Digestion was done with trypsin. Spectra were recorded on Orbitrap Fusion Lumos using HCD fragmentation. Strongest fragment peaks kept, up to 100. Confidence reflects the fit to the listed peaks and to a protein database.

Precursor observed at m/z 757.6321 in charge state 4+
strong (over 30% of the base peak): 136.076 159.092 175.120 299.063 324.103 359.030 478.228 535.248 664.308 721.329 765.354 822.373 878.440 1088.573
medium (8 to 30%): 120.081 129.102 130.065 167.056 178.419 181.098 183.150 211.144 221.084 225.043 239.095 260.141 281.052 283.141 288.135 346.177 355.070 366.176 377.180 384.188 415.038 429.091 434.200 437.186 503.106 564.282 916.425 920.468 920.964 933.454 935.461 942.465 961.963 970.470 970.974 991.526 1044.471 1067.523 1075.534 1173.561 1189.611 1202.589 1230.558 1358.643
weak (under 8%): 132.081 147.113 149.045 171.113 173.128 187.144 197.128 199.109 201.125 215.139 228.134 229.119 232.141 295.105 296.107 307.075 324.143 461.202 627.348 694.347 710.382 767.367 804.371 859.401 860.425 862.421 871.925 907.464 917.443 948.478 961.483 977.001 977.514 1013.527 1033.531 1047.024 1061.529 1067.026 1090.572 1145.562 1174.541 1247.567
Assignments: {"y1 +R": 175.120, "y3 +SD": 377.180, "y4 +T": 478.228, "y5 +W": 664.308, "y6 +T": 765.354, "y7 +I": 878.440, "y8 +L": 991.526, "y9 +P": 1088.573, "y10 +T": 1189.611, "b2 +YC(cam)": 324.103, "b3 +L": 437.186, "b6 +VWH(cam)": 916.425, "b7 +Q": 1044.471, "b8 +W": 1230.558, "b9 +K": 1358.643, "b15++": 970.470, "b17++ +PL": 1075.534, "y4-NH3": 461.202, "y5-NH3++": 324.143, "y7-H2O": 860.425, "b13-H2O++": 862.421, "b15-NH3++": 961.963, "b17-NH3++": 1067.026, "a2": 296.107, "int TP-CO": 171.113, "int TP-H2O": 181.098, "int PL-CO": 183.150, "int IT-CO": 187.144, "int IT-H2O": 197.128, "int TP": 199.109, "int PL": 211.144, "int IT": 215.139, "int TW-CO": 260.141, "int PGQ": 283.141, "int TW": 288.135, "int PGQT": 384.188, "Imm-Y": 136.076, "Imm-W": 159.092, "b15++ M+1": 970.974}
Possible identities: {"YC(cam)LVWH(cam)QWKPGQTPTPLITWTSDR": "moderate"}